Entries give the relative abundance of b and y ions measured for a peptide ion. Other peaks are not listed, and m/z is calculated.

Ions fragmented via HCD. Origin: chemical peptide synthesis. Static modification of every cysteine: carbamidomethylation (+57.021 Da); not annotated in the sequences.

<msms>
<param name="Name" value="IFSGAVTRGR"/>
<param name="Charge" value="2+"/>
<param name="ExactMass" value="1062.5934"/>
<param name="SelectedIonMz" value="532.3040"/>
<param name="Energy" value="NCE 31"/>
<Mz>175.1190 232.1404 261.1598 348.1918 402.2278 475.7620 489.2892 588.3576 659.3947 716.4162 803.4482 950.5167</Mz>
<intensity>279 78 390 35 491 1000 154 50 42 177 842 209</intensity>
<assignment>"y1" "y2" "b2" "b3" "y8(2+)" "y9(2+)" "y4" "y5" "y6" "y7" "y8" "y9"</assignment>
</msms>

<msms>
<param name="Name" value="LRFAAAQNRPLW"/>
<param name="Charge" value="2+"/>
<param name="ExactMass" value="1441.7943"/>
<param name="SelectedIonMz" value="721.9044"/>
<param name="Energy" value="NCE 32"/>
<Mz>205.0972 270.1924 318.1812 415.2340 417.2609 488.2980 514.7911 559.3351 563.3174 571.3351 619.8594 630.3722 665.3624 685.3780 758.4308 813.4366 872.4737 884.4737 955.5108 1026.5480 1028.5748 1173.6163</Mz>
<intensity>154 304 60 253 41 89 1000 185 59 47 351 186 141 136 258 159 143 333 402 449 54 726</intensity>
<assignment>"y1" "b2" "y2" "y3" "b3" "b4" "b9(2+)" "b5" "b10(2+)" "y4" "b11(2+)" "b6" "y11(2+)" "y5" "b7" "y6" "b8" "y7" "y8" "y9" "b9" "y10"</assignment>
</msms>

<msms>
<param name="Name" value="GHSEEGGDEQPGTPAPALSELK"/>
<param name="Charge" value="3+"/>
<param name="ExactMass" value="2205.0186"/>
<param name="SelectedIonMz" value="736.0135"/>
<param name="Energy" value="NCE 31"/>
<Mz>147.1128 195.0876 260.1969 282.1197 327.6275 379.2263 385.1410 389.2395 411.1623 414.7449 449.6623 463.2713 476.2715 513.6916 513.7951 540.2049 562.2180 589.3555 590.7287 590.8323 597.2263 641.2526 654.2478 660.3926 757.4454 769.2747 828.4825 898.3173 925.5353 1026.3759 1026.5830 1083.6045 1180.6572 1281.4978</Mz>
<intensity>66 227 119 77 6 233 69 24 88 20 84 122 125 24 42 182 15 79 9 123 87 26 125 48 722 392 148 278 1000 546 45 81 277 40</intensity>
<assignment>"y1" "b2" "y2" "b3" "b7(2+)" "y7(2+)" "b8(2+)" "y3" "b4" "y8(2+)" "b9(2+)" "y9(2+)" "y4" "b10(2+)" "y10(2+)" "b5" "b11(2+)" "y5" "b12(2+)" "y12(2+)" "b6" "b13(2+)" "b7" "y6" "y7" "b8" "y8" "b9" "y9" "b10" "y10" "y11" "y12" "b13"</assignment>
</msms>

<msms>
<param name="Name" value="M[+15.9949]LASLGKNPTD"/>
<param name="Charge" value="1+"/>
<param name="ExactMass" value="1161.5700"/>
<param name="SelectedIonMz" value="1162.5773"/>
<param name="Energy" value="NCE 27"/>
<Mz>261.1267 332.1638 419.1959 446.1881 532.2800 574.2831 589.3014 631.3046 717.3964 744.3887 831.4207 831.4393 902.4578 1029.5398</Mz>
<intensity>103 124 97 95 73 95 64 318 219 115 1000 1000 89 93</intensity>
<assignment>"b2" "b3" "b4" "y4" "b5" "y5" "b6" "y6" "b7" "y7" "y8" "b8" "y9" "b10"</assignment>
</msms>

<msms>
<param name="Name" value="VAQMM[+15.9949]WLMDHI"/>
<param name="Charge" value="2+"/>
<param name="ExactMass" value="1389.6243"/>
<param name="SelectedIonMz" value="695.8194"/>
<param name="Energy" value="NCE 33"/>
<Mz>171.1128 269.1608 299.1714 384.1878 515.2283 628.3123 814.3916 961.4270 1092.4675</Mz>
<intensity>726 1000 712 452 819 786 833 608 463</intensity>
<assignment>"b2" "y2" "b3" "y3" "y4" "y5" "y6" "y7" "y8"</assignment>
</msms>

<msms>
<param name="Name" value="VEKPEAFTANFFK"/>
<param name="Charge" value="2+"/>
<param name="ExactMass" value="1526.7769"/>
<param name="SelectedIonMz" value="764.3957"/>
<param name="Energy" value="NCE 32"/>
<Mz>147.1128 229.1183 294.1812 357.2133 441.2496 454.2660 555.2925 586.2928 626.3297 650.3402 654.3457 727.3774 801.4141 874.4457 902.4618 945.4828 973.4989 1074.5255 1087.5419 1171.5782 1234.6102 1299.6732</Mz>
<intensity>379 675 484 85 210 35 390 130 270 209 46 330 34 237 26 333 25 132 48 1000 17 26</intensity>
<assignment>"y1" "b2" "y2" "b3" "y3" "b4" "y4" "y10(2+)" "y5" "y11(2+)" "b6" "y6" "b7" "y7" "b8" "y8" "b9" "y9" "b10" "y10" "b11" "y11"</assignment>
</msms>

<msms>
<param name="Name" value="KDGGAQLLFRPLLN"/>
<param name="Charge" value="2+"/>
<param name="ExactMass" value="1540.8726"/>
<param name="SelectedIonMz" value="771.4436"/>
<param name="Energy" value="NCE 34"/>
<Mz>133.0608 244.1292 246.1448 301.1506 358.1721 429.2092 456.2816 543.8063 557.2678 592.3328 612.3828 648.8748 670.3519 705.4168 759.4512 783.4359 872.5353 930.5043 985.6193 1086.6055 1113.6779 1184.7150 1241.7365 1298.7579 1413.7849</Mz>
<intensity>196 439 193 144 64 257 309 154 242 98 412 339 291 439 796 200 1000 90 769 208 546 161 137 489 461</intensity>
<assignment>"y1" "b2" "y2" "b3" "b4" "b5" "y4" "b10(2+)" "b6" "b11(2+)" "y5" "b12(2+)" "b7" "b13(2+)" "y6" "b8" "y7" "b9" "y8" "b10" "y9" "y10" "y11" "y12" "y13"</assignment>
</msms>

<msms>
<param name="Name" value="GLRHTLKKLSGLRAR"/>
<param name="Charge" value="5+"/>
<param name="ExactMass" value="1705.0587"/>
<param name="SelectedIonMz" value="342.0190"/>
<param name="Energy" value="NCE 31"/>
<Mz>171.1128 175.1190 232.6400 246.1561 258.1743 283.1639 286.6850 300.8628 312.2030 327.2139 330.2010 343.5611 349.8977 381.2558 386.7430 414.9384 450.7905 464.2728 514.8380 515.3412 565.3205 659.3947 678.4045 806.4995</Mz>
<intensity>45 320 60 63 19 57 143 24 28 156 1000 30 17 23 532 41 267 126 162 121 46 40 51 29</intensity>
<assignment>"b2" "y1" "b4(2+)" "y2" "y4(2+)" "b5(2+)" "y5(2+)" "y8(3+)" "b8(3+)" "b3" "y6(2+)" "y9(3+)" "b9(3+)" "y10(3+)" "y7(2+)" "y11(3+)" "y8(2+)" "b4" "y9(2+)" "y4" "b5" "y6" "b6" "b7"</assignment>
</msms>